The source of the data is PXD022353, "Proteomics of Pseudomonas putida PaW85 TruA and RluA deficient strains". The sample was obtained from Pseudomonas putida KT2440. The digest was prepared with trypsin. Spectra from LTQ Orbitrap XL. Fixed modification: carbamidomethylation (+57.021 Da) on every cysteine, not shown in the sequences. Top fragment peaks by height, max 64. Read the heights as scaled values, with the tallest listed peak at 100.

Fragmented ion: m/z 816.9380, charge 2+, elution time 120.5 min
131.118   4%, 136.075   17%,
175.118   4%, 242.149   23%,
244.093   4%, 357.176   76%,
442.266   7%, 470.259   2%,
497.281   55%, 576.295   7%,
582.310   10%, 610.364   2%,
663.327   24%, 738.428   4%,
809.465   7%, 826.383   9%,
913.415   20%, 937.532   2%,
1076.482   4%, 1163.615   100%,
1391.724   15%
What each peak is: {"175.118": "y_1", "497.281": "y_5", "610.364": "y_6", "738.428": "y_7", "809.465": "y_8", "1163.615": "y_11", "582.310": "y_11++", "1391.724": "y_13", "242.149": "b_2", "357.176": "b_3", "470.259": "b_4", "442.266": "a_4", "244.093": "int. QD"}
Hits:
1. LQDLPEQAQIPGPAR	0.99
Formula: C71H117N21O23; Monoisotopic mass: 1631.8631 Da; Share of listed intensity explained: 78%; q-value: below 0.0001; Protein match: Aconitate isomerase (prpF, Q88KF3); Position in protein: 26-40